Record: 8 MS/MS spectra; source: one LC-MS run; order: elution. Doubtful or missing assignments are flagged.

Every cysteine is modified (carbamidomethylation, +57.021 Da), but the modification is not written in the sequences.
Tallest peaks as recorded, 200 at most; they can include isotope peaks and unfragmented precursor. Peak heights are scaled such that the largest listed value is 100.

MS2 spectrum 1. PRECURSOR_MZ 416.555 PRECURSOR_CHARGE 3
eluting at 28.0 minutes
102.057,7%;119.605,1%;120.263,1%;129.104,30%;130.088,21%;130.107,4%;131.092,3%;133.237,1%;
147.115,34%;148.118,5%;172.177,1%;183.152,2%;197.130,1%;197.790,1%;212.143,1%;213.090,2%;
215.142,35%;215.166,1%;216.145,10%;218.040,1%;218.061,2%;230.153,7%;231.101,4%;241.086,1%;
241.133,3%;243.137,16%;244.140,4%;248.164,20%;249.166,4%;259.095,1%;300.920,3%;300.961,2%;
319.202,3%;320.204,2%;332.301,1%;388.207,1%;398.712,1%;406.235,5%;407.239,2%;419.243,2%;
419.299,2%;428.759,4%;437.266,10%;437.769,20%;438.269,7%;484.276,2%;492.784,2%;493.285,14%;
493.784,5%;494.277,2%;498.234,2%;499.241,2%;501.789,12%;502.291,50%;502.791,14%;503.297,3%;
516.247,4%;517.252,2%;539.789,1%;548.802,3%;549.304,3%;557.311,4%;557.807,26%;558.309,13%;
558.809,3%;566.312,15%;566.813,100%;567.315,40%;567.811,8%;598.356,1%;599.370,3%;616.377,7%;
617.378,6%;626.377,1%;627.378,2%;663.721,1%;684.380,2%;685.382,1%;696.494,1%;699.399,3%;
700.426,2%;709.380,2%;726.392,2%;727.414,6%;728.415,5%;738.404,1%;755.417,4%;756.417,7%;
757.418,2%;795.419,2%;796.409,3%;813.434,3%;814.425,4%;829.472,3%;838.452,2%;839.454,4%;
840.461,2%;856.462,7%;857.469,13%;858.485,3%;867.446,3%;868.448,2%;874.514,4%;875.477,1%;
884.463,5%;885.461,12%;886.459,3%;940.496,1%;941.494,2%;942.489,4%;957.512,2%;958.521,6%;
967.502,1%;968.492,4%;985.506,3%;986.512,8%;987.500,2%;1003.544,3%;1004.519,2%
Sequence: not identified

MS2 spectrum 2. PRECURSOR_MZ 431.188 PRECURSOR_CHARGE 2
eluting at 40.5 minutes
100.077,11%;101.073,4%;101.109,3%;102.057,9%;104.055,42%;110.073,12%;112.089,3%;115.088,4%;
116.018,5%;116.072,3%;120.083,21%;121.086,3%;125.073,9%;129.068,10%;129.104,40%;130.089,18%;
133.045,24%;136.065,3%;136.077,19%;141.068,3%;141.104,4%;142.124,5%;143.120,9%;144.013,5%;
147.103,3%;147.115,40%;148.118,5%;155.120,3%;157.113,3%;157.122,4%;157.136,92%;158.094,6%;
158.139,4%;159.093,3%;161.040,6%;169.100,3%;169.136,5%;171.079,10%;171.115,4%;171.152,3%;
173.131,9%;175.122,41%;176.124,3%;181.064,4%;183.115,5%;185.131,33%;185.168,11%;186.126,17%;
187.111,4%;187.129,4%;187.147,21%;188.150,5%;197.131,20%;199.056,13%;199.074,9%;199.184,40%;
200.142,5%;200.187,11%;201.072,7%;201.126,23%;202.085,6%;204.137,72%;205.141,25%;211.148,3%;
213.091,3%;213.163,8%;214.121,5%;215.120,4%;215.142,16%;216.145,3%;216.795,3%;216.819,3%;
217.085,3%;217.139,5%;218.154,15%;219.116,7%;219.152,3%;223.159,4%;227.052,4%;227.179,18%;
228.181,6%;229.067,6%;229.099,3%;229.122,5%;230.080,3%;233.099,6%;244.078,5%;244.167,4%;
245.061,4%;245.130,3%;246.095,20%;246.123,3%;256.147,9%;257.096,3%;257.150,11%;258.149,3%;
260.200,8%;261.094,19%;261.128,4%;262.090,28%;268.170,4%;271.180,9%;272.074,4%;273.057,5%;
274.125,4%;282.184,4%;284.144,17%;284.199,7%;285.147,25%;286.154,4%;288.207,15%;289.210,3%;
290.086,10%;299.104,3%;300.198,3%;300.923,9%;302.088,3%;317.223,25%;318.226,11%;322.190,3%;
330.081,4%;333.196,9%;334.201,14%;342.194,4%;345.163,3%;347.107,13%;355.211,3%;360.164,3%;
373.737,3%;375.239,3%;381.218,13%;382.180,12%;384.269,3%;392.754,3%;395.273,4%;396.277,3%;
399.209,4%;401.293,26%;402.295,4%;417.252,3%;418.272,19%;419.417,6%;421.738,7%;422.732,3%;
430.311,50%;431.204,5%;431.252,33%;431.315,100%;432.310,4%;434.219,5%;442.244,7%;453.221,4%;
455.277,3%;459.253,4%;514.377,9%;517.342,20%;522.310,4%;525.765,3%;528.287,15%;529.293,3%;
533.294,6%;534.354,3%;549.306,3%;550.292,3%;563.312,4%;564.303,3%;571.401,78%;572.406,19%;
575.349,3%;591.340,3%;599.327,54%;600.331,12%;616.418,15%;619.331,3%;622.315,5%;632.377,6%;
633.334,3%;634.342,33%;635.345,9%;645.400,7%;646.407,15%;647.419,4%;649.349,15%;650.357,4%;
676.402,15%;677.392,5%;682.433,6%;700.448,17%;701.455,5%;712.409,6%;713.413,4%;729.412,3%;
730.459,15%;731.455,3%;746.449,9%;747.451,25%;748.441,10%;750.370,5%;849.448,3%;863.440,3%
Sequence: no reliable match

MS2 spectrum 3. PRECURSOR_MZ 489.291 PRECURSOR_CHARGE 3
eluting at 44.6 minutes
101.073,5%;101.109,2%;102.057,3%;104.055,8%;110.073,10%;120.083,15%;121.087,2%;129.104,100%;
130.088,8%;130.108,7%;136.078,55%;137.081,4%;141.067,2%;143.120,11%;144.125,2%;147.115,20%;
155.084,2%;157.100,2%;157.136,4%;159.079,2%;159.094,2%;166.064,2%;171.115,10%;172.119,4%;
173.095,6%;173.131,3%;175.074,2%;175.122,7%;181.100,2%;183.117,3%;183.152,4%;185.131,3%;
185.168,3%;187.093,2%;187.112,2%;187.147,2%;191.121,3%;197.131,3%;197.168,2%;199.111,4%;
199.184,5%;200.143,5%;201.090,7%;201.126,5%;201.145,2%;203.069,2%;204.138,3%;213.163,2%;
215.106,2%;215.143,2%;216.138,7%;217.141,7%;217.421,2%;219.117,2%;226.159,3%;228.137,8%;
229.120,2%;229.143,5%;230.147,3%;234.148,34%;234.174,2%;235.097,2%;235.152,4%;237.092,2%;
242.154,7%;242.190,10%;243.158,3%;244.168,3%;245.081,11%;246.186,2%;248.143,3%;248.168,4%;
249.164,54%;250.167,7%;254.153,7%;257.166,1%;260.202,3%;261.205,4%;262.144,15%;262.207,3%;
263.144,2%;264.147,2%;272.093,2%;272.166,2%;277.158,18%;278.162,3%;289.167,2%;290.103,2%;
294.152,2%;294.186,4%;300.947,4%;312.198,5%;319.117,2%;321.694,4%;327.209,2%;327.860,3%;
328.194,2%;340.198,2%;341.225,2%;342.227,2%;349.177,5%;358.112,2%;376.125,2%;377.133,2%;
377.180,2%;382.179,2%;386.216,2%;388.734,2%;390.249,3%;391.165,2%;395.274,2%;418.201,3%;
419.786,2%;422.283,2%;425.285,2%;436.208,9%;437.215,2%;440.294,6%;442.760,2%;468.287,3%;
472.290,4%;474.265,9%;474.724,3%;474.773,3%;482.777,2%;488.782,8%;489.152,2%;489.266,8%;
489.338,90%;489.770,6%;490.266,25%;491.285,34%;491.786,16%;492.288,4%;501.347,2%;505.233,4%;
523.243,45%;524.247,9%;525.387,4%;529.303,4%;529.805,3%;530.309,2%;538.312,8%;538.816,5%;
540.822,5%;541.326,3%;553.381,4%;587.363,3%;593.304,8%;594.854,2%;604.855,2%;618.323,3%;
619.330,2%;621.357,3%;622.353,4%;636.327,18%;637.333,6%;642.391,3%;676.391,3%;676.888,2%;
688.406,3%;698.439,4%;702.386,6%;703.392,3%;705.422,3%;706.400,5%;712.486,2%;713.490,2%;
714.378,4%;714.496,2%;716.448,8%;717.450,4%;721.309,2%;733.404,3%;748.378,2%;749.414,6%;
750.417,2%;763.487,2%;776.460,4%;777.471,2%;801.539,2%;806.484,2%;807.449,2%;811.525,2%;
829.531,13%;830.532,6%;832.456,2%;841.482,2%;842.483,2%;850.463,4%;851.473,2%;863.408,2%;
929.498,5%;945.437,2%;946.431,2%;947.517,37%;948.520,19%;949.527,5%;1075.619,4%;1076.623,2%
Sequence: unidentified

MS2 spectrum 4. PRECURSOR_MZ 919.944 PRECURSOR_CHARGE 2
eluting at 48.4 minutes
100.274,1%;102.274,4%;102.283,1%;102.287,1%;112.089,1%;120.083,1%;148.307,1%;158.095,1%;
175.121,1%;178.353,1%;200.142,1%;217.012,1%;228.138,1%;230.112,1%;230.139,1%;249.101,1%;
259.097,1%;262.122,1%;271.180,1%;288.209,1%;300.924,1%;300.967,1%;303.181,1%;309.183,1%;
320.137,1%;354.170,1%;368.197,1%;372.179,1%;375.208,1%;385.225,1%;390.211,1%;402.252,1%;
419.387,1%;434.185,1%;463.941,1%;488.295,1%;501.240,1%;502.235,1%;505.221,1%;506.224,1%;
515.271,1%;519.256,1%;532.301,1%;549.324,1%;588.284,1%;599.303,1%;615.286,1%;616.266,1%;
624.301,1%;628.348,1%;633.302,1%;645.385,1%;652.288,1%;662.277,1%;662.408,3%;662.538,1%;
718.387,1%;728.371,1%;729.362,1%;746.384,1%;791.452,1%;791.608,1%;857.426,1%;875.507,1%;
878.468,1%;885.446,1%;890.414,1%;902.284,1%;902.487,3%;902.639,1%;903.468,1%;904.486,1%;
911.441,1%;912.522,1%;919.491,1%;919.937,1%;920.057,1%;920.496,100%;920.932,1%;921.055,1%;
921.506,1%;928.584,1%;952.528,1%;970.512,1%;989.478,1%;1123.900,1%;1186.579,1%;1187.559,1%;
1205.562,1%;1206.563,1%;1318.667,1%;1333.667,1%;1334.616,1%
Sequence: unidentified

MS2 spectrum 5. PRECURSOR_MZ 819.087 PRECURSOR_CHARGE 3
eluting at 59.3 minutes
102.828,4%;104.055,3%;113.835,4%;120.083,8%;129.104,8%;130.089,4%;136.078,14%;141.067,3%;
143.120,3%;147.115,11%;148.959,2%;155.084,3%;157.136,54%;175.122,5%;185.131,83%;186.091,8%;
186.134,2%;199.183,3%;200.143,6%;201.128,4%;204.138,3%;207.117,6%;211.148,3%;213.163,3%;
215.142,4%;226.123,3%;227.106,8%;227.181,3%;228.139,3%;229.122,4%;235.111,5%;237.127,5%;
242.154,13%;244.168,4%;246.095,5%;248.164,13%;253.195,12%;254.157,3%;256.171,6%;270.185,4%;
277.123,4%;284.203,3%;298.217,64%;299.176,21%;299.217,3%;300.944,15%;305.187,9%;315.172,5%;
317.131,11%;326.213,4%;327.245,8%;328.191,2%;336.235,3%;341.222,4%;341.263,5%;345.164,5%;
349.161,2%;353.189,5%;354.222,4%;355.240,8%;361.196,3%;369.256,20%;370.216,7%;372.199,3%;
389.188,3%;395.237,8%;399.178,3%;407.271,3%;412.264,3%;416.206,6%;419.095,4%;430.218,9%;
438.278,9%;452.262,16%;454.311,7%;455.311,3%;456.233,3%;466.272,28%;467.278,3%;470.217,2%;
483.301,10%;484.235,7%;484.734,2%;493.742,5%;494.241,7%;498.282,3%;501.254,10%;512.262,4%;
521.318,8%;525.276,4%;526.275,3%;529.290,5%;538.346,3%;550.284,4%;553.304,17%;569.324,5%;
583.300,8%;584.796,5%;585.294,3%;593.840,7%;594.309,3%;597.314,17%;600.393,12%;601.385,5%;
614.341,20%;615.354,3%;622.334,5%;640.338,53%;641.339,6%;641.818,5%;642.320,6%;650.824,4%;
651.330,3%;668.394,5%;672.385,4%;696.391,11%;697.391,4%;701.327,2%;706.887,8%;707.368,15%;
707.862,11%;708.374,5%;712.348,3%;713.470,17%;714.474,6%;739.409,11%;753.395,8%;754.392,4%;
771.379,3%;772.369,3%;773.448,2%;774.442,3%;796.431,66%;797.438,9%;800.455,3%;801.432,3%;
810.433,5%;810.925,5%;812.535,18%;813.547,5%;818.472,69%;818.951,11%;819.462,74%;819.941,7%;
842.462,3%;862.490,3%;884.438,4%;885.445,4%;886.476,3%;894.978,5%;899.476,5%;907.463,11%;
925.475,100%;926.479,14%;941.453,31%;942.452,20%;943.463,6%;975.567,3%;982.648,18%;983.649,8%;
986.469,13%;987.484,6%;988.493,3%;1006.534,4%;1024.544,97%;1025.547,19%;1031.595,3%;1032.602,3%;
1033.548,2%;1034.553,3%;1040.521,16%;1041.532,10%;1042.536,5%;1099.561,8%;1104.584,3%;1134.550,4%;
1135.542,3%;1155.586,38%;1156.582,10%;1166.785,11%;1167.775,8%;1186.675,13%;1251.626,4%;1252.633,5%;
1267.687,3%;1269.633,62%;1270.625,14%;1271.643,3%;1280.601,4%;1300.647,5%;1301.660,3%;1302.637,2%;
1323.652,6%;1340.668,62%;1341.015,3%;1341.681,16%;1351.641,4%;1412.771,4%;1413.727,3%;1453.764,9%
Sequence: unidentified

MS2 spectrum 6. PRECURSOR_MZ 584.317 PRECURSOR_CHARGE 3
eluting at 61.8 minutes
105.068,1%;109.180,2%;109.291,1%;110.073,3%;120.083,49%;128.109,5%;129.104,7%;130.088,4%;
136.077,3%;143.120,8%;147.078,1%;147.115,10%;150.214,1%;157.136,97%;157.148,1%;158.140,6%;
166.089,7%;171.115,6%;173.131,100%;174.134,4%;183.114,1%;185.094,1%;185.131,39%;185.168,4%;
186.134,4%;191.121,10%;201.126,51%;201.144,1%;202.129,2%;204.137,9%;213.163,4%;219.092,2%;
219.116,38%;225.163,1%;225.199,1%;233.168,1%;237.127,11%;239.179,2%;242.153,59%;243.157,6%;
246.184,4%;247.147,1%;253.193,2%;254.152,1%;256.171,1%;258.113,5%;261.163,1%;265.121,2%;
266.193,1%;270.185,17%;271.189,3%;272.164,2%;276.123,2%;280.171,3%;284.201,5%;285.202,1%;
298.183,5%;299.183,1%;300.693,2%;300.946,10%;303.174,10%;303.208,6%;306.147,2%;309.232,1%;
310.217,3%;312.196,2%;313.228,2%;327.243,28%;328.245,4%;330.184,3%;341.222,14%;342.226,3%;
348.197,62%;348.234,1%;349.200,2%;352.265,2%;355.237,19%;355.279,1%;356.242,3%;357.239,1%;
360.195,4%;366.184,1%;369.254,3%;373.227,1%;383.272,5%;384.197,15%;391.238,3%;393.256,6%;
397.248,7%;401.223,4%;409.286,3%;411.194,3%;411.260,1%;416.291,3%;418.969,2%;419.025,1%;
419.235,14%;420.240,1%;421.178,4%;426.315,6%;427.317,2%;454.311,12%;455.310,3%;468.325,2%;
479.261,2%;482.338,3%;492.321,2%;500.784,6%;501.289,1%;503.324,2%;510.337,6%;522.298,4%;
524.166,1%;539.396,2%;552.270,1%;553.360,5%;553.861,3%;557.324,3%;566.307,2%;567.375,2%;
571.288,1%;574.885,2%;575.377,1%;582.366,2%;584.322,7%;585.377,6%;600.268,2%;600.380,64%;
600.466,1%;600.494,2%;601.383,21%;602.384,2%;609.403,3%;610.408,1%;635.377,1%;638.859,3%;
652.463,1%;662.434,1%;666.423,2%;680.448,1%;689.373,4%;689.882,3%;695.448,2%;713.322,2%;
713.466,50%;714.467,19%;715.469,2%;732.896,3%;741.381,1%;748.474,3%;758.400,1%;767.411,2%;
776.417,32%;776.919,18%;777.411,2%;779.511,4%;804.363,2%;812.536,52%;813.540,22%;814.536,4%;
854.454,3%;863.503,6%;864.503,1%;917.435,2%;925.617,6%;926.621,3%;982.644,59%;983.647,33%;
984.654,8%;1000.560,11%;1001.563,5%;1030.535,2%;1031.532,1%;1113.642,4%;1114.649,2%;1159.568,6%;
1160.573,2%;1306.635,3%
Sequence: no confident match

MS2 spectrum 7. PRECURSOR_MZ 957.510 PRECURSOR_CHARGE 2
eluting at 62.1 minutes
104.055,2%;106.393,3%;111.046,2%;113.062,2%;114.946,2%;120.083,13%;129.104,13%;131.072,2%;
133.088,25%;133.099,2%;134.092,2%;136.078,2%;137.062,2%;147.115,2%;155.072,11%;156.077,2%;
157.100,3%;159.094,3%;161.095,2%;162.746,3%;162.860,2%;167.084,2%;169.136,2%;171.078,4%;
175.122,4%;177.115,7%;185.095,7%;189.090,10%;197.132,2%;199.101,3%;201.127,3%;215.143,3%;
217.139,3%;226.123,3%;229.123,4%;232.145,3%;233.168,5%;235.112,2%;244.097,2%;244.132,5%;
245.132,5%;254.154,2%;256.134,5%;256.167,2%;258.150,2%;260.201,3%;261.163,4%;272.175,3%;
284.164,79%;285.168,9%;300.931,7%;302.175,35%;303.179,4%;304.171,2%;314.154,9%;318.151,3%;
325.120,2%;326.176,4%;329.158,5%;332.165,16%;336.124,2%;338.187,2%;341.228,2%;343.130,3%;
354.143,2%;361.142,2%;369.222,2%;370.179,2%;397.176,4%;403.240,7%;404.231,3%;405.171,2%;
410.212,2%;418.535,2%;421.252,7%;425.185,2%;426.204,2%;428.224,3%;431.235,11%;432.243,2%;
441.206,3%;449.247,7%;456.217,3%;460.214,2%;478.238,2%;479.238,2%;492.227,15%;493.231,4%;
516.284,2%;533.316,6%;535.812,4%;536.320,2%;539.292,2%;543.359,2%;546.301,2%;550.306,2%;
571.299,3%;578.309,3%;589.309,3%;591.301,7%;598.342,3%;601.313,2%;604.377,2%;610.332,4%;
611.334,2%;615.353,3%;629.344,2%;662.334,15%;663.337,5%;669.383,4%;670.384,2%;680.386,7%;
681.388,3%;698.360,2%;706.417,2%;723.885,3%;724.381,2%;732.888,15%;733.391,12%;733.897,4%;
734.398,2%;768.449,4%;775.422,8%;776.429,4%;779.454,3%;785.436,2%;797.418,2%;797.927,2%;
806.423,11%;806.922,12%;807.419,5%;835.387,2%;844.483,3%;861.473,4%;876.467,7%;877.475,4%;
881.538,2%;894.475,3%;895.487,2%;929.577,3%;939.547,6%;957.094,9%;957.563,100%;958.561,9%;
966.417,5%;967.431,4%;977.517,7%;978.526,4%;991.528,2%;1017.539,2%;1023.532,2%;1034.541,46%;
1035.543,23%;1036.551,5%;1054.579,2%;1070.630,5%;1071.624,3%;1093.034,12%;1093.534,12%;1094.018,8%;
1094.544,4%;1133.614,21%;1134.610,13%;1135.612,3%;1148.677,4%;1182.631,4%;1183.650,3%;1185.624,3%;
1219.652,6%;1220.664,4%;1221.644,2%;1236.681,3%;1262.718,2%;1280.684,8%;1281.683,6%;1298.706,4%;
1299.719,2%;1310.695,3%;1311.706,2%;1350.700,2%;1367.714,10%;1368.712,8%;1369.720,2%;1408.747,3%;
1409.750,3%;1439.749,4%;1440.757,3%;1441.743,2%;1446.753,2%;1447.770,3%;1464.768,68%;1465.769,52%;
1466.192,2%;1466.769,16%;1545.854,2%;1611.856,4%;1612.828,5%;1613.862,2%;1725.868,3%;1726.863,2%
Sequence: none found

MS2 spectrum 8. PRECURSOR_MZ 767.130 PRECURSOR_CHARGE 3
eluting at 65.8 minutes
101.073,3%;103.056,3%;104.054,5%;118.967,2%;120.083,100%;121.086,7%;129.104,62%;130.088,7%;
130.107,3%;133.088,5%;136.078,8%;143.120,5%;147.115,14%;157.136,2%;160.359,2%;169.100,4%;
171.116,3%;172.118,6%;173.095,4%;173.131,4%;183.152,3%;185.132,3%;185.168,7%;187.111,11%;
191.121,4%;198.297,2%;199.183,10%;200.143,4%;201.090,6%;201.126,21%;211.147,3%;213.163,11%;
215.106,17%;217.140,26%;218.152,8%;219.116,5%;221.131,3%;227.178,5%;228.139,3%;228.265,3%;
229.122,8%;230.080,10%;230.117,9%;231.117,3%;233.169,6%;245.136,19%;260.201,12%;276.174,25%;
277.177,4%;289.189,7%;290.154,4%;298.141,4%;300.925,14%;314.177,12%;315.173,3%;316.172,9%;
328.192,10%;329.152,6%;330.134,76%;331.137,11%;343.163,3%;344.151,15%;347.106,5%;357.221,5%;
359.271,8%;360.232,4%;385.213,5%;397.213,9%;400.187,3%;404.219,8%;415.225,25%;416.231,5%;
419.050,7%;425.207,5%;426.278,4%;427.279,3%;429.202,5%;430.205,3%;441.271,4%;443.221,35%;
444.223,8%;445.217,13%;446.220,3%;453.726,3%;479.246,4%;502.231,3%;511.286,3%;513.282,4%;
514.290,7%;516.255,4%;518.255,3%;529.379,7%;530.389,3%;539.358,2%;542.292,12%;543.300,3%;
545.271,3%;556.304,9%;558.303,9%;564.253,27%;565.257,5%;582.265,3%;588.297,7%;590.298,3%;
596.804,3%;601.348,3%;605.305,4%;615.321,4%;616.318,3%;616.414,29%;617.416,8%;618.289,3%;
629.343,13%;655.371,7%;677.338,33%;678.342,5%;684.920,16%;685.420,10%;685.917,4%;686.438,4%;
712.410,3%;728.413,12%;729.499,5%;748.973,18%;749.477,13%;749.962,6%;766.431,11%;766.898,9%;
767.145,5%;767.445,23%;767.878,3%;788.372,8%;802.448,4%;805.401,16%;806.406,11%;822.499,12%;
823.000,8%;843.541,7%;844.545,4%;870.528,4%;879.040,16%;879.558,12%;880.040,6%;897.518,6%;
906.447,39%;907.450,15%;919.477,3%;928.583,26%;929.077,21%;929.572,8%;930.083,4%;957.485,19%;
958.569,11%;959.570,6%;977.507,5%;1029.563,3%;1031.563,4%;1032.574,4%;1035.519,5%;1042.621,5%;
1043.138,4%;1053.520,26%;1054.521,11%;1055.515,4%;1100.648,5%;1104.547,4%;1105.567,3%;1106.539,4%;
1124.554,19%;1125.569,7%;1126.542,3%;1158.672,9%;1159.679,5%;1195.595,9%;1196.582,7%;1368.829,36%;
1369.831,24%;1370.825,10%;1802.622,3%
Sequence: none found

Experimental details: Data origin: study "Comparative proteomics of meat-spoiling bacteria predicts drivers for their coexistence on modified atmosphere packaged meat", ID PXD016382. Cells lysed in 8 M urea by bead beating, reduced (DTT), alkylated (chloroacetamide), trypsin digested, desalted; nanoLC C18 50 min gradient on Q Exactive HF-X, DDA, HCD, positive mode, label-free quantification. Protease used: trypsin. Acquisition: HCD on Q Exactive HF-X.